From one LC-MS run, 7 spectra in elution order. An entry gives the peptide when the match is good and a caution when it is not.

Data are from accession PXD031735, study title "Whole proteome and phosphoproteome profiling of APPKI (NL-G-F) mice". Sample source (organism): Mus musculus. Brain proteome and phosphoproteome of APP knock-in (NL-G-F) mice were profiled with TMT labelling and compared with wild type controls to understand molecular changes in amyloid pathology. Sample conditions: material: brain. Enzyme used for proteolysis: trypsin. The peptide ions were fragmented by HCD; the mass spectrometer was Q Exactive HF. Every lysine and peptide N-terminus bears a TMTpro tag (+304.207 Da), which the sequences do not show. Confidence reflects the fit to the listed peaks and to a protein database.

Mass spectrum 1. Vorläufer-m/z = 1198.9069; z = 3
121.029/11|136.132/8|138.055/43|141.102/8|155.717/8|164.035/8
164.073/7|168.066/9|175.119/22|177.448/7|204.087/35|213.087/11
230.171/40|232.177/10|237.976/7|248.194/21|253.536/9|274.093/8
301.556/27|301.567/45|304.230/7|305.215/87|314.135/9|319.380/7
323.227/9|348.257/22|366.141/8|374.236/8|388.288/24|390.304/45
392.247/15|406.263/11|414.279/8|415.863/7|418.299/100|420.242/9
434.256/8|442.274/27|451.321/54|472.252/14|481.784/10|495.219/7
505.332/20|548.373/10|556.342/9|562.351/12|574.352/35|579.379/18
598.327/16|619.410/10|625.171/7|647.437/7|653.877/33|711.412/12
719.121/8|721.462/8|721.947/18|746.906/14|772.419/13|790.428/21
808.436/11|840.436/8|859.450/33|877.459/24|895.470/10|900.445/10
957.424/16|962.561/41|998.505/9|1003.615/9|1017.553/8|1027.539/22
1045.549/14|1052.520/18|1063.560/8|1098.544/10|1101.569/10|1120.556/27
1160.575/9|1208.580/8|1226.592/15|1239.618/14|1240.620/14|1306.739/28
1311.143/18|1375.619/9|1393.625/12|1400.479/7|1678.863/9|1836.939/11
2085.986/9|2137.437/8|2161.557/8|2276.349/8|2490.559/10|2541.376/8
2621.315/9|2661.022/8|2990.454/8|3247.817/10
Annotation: 451.321 is y1 +K | 579.379 is y2 +Q | 962.561 is y6 | 481.784 is y6++ | 1306.739 is y9 +TSR | 653.877 is y9++ | 746.906 is y11++ +AD | 1678.863 is y13 +GE | 1836.939 is y15 +AS | 1120.556 is y20++ | 1226.592 is y22++ +PD | 418.299 is b1 +L | 505.332 is b2 +S | 808.436 is b5 +SSE | 562.351 is y2-NH3 | 574.352 is b3-H2O | 790.428 is b5-H2O | 877.459 is b6-H3PO4 | 957.424 is b6-H2O | 1045.549 is b8-H3PO4 | 390.304 is a1 | 314.135 is PDT internal | 305.215 is tag ion
Likeliest peptide: LSSSES[+79.9663]PAPDTGSSAASGEADTSRPGTQQK
Est. probability: 60%
Close rivals: LSS[+79.9663]SESPAPDTGSSAASGEADTSRPGTQQK (prob. 15%); LSSS[+79.9663]ESPAPDTGSSAASGEADTSRPGTQQK (prob. 15%)
The peaks do not settle the modification site.

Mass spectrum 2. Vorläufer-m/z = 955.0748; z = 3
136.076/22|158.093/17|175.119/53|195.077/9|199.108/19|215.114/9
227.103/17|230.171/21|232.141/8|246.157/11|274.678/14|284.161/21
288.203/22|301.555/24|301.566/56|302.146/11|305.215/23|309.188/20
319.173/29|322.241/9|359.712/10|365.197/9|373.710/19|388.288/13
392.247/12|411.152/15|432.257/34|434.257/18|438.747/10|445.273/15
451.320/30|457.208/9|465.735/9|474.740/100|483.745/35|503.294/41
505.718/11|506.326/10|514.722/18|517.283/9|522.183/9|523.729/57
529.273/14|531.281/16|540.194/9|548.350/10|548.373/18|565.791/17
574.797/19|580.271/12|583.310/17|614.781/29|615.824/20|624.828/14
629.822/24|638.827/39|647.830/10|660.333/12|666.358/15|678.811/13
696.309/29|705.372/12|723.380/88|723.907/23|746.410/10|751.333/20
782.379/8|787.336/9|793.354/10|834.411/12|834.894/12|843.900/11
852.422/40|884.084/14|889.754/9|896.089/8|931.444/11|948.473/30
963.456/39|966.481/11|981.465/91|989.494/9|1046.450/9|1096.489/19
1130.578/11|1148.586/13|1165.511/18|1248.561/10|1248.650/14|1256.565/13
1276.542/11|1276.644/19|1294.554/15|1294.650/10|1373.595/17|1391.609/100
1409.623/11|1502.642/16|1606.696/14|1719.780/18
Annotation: 175.119 is y1 +R | 232.141 is y2 +G | 319.173 is y3 +S | 432.257 is y4 +L | 503.294 is y5 +A | 666.358 is y6 +Y | 723.380 is y7 +G | 852.422 is y8 +E | 981.465 is y9 +E | 1096.489 is y10 +D | 392.247 is b1 +S | 548.350 is b2 +R | 274.678 is b2++ | 1046.450 is b6 | 523.729 is b6++ | 580.271 is b7++ +L | 158.093 is y1-NH3 | 215.114 is y2-NH3 | 302.146 is y3-NH3 | 705.372 is y7-H2O | 834.411 is y8-H2O | 963.456 is y9-H2O | 1165.511 is y11-H3PO4 | 1294.554 is y12-H3PO4 | 1391.609 is y13-H3PO4 | 696.309 is y13-H3PO4++ | 1606.696 is y15-H3PO4 | 1719.780 is y16-H3PO4 | 309.188 is b3-H3PO4++ | 746.410 is b4-H3PO4 | 373.710 is b4-H3PO4++ | 457.208 is b5-H2O++ | 948.473 is b6-H3PO4 | 474.740 is b6-H3PO4++ | 514.722 is b6-H2O++ | 531.281 is b7-H3PO4++ | 1148.586 is b8-H3PO4 | 574.797 is b8-H3PO4++ | 614.781 is b8-H2O++ | 1276.644 is b9-H3PO4 | 638.827 is b9-H3PO4++ | 678.811 is b9-H2O++ | 199.108 is PE-CO internal | 227.103 is PE internal | 136.076 is Imm-Y | 305.215 is tag ion
Likeliest peptide: SRS[+79.9663]ESDLSQPES[+79.9663]DEEGYALSGR
Est. probability: 98%

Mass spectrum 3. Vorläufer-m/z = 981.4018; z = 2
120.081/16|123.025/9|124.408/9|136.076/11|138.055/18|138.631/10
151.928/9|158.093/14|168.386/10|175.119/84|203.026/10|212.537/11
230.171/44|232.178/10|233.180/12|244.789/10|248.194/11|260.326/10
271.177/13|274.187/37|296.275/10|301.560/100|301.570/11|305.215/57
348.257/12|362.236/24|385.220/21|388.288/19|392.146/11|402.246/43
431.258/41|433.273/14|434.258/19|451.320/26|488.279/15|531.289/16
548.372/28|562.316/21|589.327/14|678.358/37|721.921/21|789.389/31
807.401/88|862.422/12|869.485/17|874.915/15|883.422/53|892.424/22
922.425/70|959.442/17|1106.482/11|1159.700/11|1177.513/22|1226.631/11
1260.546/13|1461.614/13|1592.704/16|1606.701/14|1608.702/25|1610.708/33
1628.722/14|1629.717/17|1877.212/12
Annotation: 175.119 is y1 +R | 402.246 is y3 +NL | 531.289 is y4 +E | 678.358 is y5 +F | 807.401 is y6 +E | 922.425 is y7 +D | 362.236 is b1 +G | 158.093 is y1-NH3 | 271.177 is y2-NH3 | 385.220 is y3-NH3 | 789.389 is y6-H2O | 1106.482 is y9-H3PO4 | 1177.513 is y10-H3PO4 | 431.258 is b2-H3PO4 | 488.279 is b3-H3PO4 | 589.327 is b4-H3PO4 | 392.146 is DEF internal | 120.081 is Imm-F | 305.215 is tag ion
Likeliest peptide: GS[+79.9663]GTAS[+79.9663]DDEFENLR
Est. probability: 95%

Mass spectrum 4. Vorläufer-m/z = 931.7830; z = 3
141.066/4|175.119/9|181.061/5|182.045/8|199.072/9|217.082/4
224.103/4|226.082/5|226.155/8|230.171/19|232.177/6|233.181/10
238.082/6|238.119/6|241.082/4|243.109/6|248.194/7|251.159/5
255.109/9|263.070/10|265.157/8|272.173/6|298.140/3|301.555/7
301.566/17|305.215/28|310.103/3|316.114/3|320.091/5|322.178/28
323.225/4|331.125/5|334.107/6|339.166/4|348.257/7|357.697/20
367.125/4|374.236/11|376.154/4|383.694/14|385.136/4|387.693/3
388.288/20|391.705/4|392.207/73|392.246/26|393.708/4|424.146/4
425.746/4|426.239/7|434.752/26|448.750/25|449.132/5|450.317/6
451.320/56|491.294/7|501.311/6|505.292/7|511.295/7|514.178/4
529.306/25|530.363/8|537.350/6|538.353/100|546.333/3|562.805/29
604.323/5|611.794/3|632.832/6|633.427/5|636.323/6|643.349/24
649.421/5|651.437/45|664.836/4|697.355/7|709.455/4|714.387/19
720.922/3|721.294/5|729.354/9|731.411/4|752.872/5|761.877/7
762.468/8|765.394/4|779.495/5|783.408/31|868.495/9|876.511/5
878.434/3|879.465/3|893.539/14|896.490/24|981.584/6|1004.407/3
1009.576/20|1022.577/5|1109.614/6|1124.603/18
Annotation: 451.320 is y1 +K | 538.353 is y2 +S | 651.437 is y3 +L | 779.495 is y4 +Q | 893.539 is y5 +N | 1022.577 is y6 +E | 1109.614 is y7 +S | 392.246 is b1 +S | 529.306 is b2 +H | 265.157 is b2++ | 643.349 is b3 +N | 322.178 is b3++ | 714.387 is b4 +A | 357.697 is b4++ | 611.794 is b8++ | 633.427 is y3-H2O | 762.468 is y4-NH3 | 876.511 is y5-NH3 | 511.295 is b2-H2O | 697.355 is b4-NH3 | 783.408 is b5-H3PO4 | 392.207 is b5-H3PO4++ | 896.490 is b6-H3PO4 | 448.750 is b6-H3PO4++ | 1009.576 is b7-H3PO4 | 505.292 is b7-H3PO4++ | 1124.603 is b8-H3PO4 | 562.805 is b8-H3PO4++ | 636.323 is b9-H3PO4++ | 664.836 is b10-H3PO4++ | 729.354 is b11-H3PO4++ | 501.311 is a2 | 199.072 is ES-H2O internal | 217.082 is ES internal | 243.109 is NQ internal | 263.070 is DM[+15.9949] internal | 316.114 is GEE internal | 320.091 is DM[+15.9949]G internal | 331.125 is SEN internal | 334.107 is M[+15.9949]GE internal | 376.154 is IDM[+15.9949] internal | 449.132 is DM[+15.9949]GE internal | 305.215 is tag ion
Likeliest peptide: SHNAS[+79.9663]IIDM[+15.9949]GEESENQLSK
Est. probability: 99%

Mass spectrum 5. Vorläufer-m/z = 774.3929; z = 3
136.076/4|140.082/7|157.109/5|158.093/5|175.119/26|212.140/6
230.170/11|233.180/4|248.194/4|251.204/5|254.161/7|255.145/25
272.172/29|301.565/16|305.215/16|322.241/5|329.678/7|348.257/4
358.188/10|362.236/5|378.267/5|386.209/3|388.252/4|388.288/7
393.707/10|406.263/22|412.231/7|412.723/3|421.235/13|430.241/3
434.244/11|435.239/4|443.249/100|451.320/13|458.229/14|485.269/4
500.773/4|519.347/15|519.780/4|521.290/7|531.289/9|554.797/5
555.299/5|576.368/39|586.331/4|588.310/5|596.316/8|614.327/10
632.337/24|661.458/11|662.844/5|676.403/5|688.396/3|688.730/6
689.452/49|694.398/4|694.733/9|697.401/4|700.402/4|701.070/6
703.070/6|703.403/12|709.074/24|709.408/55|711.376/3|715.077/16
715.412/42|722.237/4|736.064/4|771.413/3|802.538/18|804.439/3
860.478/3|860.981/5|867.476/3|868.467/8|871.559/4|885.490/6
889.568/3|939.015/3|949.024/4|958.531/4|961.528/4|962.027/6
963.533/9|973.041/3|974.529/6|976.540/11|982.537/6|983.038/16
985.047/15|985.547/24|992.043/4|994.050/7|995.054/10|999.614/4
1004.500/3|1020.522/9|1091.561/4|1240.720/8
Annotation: 175.119 is y1 +R | 272.172 is y2 +P | 430.241 is y4 +GT | 531.289 is y5 +T | 632.337 is y6 +T | 885.490 is y8 +PR | 443.249 is y8++ | 406.263 is b1 +T | 519.347 is b2 +L | 576.368 is b3 +G | 689.452 is b4 +I | 802.538 is b5 +I | 889.568 is b6 +S | 157.109 is y1-H2O | 158.093 is y1-NH3 | 254.161 is y2-H2O | 255.145 is y2-NH3 | 412.231 is y4-H2O | 614.327 is y6-H2O | 771.413 is y7-NH3 | 386.209 is y7-NH3++ | 867.476 is y8-H2O | 868.467 is y8-NH3 | 434.244 is y8-H2O++ | 871.559 is b6-H2O | 999.614 is b7-H2O | 378.267 is a1 | 661.458 is a4 | 305.215 is tag ion
Likeliest peptide: TLGIISQAS[+79.9663]T[+79.9663]PRTTGTPR
Est. probability: 75%
Close rivals: TLGIIS[+79.9663]QAST[+79.9663]PRTTGTPR (prob. 20%)
The peaks do not settle the modification site.

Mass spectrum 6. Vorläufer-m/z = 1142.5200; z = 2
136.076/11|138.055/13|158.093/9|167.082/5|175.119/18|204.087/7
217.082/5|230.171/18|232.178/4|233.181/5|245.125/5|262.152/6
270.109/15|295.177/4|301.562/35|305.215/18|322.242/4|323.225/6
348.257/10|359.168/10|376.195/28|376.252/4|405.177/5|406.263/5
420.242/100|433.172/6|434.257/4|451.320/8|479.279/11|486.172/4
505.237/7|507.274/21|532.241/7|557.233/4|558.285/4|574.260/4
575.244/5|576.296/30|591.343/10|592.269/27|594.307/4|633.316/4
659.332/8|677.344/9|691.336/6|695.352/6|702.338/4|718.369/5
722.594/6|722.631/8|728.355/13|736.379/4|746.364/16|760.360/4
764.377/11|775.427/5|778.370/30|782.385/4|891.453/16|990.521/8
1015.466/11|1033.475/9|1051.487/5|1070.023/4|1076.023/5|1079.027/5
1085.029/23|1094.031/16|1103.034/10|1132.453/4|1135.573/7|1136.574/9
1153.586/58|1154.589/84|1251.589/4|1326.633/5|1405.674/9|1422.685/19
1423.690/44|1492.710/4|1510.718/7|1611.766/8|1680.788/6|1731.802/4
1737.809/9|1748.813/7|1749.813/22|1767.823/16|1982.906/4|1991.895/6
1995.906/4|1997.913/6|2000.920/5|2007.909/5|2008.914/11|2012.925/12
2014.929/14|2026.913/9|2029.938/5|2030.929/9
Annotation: 175.119 is y1 +R | 262.152 is y2 +S | 376.195 is y3 +N | 505.237 is y4 +E | 592.269 is y5 +S | 691.336 is y6 +V | 778.370 is y7 +S | 891.453 is y8 +L | 990.521 is y9 +V | 1153.586 is y10 +Y | 1422.685 is y13 +PGD | 420.242 is b1 +D | 507.274 is b2 +S | 594.307 is b3 +S | 695.352 is b4 +T | 158.093 is y1-NH3 | 245.125 is y2-NH3 | 359.168 is y3-NH3 | 574.260 is y5-H2O | 575.244 is y5-NH3 | 760.360 is y7-H2O | 1135.573 is y10-H2O | 1251.589 is y11-NH3 | 746.364 is y14-H3PO4++ | 576.296 is b3-H2O | 677.344 is b4-H2O | 764.377 is b5-H3PO4 | 1033.475 is b8-H3PO4 | 479.279 is a2 | 217.082 is SE internal | 270.109 is PGD internal | 433.172 is PGDY internal | 532.241 is PGDYV internal | 136.076 is Imm-Y | 305.215 is tag ion | 1136.574 is y10-H2O 13C
Likeliest peptide: DSSTS[+79.9663]PGDYVLSVSENSR
Est. probability: 98%

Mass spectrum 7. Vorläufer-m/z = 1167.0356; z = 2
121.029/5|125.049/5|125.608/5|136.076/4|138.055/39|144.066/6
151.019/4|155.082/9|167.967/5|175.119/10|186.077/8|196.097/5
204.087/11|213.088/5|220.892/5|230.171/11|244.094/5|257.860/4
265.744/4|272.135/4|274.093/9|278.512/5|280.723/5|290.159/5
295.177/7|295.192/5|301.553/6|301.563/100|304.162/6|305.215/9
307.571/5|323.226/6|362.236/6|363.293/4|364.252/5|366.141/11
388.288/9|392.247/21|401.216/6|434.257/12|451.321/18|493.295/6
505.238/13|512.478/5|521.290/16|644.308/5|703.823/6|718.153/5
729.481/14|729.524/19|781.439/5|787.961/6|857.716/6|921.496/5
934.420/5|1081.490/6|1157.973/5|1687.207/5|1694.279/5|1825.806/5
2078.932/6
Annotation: 175.119 is y1 +R | 505.238 is y4 +SEN | 934.420 is y8 | 1081.490 is y9 +F | 392.247 is b1 +S | 493.295 is b2 +T | 272.135 is y2-NH3 | 364.252 is a1 | 136.076 is Imm-Y | 305.215 is tag ion
Likeliest peptide: STS[+79.9663]TLYSQFQTAESENR
Est. probability: 40%
Close rivals: STST[+79.9663]LYSQFQTAESENR (prob. 20%); STSTLY[+79.9663]SQFQTAESENR (prob. 15%); STSTLYS[+79.9663]QFQTAESENR (prob. 10%)
The peaks do not settle the modification site.